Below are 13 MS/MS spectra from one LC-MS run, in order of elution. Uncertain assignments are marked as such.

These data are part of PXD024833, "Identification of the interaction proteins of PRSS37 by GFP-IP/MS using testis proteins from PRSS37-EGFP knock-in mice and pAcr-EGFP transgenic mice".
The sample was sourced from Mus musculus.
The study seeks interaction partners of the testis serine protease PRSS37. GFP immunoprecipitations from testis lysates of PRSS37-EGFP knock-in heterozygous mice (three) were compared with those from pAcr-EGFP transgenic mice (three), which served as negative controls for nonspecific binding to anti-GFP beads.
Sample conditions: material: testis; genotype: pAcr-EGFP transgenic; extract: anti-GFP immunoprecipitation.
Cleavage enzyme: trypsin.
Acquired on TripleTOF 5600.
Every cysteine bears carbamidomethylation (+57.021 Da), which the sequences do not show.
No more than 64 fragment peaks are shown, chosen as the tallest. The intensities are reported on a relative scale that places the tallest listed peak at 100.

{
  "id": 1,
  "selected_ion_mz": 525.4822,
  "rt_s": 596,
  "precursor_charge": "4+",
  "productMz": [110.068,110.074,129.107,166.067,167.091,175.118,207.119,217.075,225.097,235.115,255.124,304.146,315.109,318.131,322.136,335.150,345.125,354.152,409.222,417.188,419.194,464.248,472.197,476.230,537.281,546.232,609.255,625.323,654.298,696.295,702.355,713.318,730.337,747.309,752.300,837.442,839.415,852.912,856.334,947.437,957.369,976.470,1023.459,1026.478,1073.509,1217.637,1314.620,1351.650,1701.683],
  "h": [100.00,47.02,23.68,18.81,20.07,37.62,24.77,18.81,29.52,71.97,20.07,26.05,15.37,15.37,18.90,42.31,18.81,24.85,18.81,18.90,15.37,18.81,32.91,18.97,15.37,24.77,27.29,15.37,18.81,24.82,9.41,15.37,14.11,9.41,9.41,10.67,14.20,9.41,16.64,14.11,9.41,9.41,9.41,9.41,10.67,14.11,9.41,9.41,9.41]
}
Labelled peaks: -
Leading candidate: none found
Neutral mass: 2097.900 Da

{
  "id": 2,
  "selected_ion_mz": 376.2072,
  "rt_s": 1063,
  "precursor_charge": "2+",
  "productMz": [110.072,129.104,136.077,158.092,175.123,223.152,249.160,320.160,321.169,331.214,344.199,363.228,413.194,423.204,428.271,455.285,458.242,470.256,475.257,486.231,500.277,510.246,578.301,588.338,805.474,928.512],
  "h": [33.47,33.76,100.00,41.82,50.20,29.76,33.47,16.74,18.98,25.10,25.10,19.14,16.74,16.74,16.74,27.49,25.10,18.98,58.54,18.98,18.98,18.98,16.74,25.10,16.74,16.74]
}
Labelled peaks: -
Leading candidate: none found
Neutral mass: 750.400 Da

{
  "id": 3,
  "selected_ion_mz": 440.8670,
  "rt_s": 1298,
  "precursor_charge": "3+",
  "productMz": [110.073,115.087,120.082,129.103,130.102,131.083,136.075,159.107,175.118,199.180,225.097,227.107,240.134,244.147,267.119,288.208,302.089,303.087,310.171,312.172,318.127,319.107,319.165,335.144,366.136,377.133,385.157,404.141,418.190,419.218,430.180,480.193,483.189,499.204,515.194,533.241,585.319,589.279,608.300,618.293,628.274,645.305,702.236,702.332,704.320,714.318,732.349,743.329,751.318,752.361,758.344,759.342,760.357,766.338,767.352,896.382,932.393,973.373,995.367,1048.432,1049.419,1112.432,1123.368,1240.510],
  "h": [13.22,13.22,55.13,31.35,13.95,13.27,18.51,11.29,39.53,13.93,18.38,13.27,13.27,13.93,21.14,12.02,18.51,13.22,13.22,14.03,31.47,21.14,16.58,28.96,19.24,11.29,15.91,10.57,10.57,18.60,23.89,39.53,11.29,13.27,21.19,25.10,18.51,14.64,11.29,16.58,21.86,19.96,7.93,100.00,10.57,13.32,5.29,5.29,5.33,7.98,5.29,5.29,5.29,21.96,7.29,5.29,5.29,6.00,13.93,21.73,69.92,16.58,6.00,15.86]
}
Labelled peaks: -
Leading candidate: not identified
Neutral mass: 1319.579 Da

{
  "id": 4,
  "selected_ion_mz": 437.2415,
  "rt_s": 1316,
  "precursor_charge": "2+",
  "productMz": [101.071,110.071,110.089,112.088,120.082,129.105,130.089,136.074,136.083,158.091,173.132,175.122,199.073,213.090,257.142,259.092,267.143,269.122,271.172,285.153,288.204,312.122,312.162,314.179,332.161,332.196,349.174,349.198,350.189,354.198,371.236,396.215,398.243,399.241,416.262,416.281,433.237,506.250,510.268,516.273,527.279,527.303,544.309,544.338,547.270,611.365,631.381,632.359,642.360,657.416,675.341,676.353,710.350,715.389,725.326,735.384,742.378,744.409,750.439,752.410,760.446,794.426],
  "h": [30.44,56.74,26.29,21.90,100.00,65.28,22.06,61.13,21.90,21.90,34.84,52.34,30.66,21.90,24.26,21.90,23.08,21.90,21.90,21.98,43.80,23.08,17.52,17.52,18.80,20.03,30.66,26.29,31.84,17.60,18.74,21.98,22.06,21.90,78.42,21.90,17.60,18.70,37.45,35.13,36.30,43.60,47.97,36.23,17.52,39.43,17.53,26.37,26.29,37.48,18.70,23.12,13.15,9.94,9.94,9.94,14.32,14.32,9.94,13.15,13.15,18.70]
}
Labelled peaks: -
Leading candidate: unassigned
Neutral mass: 872.468 Da

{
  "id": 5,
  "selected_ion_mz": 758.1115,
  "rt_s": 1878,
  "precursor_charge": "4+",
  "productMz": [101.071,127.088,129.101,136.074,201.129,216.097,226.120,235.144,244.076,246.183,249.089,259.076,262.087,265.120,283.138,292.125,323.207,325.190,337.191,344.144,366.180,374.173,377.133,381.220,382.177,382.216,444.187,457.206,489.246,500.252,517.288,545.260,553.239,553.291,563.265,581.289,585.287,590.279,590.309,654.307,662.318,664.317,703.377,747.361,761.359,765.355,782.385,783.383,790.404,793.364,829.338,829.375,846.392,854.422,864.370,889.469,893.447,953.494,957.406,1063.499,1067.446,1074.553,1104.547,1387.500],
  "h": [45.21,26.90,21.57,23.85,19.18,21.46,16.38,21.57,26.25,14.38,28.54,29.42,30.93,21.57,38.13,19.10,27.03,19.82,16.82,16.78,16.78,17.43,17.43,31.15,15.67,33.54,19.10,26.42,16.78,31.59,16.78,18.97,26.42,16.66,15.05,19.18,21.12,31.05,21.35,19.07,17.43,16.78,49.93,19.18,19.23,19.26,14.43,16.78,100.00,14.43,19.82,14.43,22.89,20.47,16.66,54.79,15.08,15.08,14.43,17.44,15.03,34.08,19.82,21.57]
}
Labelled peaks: -
Leading candidate: unknown
Neutral mass: 3028.417 Da

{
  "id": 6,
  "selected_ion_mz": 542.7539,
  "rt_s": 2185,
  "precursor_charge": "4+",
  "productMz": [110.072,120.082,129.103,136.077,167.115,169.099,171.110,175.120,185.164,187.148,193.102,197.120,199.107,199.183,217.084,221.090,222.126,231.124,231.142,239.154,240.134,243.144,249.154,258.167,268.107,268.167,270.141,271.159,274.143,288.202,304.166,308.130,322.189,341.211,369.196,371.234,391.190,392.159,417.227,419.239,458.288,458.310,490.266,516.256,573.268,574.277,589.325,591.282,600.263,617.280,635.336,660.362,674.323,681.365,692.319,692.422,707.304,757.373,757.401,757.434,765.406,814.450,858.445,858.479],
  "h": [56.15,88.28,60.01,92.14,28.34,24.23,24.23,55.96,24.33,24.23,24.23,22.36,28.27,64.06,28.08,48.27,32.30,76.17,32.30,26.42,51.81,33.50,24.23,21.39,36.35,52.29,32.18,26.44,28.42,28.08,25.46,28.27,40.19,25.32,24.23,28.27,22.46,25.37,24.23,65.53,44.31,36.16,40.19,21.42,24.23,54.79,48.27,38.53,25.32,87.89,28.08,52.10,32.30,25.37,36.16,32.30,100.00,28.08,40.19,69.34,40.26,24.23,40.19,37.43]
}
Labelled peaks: -
Leading candidate: unassigned
Neutral mass: 2166.986 Da

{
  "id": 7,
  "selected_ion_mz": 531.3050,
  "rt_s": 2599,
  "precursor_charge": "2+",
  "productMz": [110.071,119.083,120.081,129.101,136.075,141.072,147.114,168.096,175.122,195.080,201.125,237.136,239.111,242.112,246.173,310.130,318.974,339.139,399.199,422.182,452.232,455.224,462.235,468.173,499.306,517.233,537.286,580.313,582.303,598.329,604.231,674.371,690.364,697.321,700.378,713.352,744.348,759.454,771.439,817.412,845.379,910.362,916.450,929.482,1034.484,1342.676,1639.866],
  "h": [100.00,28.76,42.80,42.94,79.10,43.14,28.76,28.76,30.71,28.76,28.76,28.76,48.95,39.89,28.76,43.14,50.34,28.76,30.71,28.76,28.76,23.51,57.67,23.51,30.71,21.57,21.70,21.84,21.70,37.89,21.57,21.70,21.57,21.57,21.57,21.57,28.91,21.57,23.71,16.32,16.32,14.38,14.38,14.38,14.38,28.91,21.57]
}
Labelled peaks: -
Leading candidate: no confident match
Neutral mass: 1060.595 Da

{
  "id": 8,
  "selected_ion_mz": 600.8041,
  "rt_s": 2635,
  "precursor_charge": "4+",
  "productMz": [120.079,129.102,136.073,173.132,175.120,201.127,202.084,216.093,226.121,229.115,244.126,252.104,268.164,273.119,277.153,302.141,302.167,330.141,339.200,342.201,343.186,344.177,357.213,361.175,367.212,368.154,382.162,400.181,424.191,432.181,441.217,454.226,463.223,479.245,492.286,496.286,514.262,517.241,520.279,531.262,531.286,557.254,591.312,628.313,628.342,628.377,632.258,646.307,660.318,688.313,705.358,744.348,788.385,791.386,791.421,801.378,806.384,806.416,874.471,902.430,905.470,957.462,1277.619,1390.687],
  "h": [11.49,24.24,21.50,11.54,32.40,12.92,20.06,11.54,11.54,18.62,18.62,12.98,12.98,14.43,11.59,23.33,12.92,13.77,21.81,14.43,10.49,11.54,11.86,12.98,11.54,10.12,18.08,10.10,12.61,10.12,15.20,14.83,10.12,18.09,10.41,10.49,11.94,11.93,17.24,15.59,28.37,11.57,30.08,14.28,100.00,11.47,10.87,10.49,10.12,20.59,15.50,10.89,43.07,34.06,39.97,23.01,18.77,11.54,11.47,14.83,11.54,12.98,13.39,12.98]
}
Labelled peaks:
175.120: y1 +R
801.378: y14++
357.213: b3 +KEV
520.279: b4 +Y
591.312: b5 +A
957.462: b9
479.245: b9++
339.200: b3-H2O
136.073: imm(Y)
Leading candidate: KEVYAHAGTTLQGKM(ox)YITCGR
Reliability: less likely, 25%
Neutral mass: 2399.187 Da

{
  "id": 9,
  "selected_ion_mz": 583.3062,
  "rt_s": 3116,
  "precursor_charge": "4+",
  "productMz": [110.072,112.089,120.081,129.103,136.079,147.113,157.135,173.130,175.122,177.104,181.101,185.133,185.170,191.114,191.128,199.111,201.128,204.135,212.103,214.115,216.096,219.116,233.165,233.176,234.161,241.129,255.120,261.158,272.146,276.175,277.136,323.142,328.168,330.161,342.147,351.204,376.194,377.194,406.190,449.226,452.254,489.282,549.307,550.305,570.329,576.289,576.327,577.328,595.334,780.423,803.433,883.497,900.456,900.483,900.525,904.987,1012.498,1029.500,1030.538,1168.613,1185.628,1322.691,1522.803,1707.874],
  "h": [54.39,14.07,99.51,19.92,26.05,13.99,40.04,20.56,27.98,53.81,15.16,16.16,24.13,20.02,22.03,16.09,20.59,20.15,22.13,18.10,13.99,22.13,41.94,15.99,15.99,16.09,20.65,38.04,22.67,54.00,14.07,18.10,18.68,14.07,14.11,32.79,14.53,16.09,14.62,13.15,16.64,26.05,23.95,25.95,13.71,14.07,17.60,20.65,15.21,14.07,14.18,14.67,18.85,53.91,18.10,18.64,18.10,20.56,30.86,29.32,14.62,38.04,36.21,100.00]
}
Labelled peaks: -
Leading candidate: none found
Neutral mass: 2329.196 Da

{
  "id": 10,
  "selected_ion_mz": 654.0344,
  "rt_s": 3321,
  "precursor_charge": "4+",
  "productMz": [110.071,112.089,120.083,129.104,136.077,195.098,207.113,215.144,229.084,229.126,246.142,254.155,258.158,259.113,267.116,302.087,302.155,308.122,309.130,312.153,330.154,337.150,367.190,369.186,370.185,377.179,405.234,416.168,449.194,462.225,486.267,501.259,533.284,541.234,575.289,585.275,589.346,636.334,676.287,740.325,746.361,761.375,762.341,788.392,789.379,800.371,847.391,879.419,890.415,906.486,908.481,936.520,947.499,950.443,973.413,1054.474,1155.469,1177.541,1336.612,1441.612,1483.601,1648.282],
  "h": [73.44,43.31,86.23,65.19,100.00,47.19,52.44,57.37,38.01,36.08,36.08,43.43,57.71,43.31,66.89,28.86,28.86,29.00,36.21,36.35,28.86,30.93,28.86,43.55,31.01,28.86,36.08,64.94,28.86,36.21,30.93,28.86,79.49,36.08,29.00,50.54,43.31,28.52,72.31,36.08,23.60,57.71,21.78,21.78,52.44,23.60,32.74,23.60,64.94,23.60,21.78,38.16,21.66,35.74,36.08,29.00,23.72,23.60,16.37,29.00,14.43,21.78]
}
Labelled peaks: -
Leading candidate: unidentified
Neutral mass: 2612.108 Da

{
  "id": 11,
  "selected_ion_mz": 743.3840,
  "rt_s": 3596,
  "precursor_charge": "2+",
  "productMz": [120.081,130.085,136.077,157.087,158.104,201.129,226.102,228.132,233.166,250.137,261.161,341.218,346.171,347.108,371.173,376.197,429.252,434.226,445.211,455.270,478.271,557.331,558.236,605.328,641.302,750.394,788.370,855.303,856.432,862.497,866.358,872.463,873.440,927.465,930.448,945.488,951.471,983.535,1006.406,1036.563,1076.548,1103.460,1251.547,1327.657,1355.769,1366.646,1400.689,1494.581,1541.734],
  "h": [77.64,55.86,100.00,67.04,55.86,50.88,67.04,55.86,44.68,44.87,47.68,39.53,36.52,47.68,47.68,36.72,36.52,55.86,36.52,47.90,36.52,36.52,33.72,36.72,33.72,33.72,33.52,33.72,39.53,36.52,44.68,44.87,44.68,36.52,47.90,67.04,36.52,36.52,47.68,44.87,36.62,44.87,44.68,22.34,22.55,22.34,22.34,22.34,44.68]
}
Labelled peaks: -
Leading candidate: not identified
Neutral mass: 1484.753 Da

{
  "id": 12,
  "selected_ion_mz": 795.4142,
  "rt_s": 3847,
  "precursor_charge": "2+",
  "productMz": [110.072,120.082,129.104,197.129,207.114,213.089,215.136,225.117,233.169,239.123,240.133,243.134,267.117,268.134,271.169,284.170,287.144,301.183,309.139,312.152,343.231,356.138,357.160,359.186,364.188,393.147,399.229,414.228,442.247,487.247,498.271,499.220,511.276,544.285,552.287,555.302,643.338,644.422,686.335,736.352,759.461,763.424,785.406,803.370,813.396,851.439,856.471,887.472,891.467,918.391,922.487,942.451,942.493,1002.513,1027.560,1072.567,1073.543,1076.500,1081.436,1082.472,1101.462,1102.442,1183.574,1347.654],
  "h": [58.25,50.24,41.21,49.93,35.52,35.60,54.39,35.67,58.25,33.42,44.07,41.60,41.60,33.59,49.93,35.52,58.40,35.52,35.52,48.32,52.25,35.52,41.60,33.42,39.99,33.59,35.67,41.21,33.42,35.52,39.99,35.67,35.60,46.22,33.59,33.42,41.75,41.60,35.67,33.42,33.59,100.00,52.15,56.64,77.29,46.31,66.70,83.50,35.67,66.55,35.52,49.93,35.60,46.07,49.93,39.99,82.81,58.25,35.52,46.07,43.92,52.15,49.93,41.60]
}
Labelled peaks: -
Leading candidate: unassigned
Neutral mass: 1588.814 Da

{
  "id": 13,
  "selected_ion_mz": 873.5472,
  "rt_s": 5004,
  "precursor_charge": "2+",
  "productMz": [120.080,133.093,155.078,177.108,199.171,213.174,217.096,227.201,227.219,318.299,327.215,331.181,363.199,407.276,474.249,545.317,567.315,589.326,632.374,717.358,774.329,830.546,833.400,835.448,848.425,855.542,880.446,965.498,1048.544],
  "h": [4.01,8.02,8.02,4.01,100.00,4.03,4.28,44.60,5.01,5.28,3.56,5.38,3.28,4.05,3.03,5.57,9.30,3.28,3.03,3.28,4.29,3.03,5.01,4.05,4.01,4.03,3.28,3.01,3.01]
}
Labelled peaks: -
Leading candidate: no peptide assigned
Neutral mass: 1745.080 Da